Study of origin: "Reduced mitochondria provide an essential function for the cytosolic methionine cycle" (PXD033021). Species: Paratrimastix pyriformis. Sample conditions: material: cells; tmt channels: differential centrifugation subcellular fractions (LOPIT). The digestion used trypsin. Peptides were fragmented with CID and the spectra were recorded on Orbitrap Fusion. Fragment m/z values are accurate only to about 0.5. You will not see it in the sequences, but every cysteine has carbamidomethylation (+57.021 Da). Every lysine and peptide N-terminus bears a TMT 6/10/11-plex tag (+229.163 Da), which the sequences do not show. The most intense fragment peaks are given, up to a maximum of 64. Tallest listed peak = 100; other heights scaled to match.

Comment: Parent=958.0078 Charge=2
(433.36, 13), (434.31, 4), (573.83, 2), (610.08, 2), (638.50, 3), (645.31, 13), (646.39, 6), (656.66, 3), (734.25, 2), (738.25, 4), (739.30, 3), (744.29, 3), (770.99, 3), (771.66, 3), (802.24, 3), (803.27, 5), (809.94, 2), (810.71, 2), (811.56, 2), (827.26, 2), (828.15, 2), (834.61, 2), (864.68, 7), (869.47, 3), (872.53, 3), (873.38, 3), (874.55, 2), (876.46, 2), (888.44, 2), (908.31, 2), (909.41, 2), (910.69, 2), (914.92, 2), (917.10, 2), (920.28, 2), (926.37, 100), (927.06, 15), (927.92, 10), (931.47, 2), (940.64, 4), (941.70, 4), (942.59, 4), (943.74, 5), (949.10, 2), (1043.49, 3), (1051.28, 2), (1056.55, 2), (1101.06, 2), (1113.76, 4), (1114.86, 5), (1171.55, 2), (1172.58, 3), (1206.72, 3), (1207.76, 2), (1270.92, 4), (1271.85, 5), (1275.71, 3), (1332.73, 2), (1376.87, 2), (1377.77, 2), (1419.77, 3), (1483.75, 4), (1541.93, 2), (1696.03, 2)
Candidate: M(ox)YFDAVAQVPDGK
P(correct): 99%
Formula: C81[13C]8H137N17[15N]2O25S; Calculated mass: 1913.9963 Da; Intensity explained: 20%; Bonds covered: 7 of 12; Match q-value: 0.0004; Protein: Eukaryotic translation initiation factor 3 subunit D (PAPYR_12532, A0ABQ8U1R2)
What each peak is: 433.36 y2 | 434.31 y2 iso1 | 645.31 y4 | 646.39 y4 iso1 | 802.24 b4 | 872.53 y6 | 873.38 b5 | 874.55 b5 iso1 | 943.74 y7 | 949.10 parent-H2O²⁺ | 1043.49 b7 | 1113.76 y9 | 1171.55 b8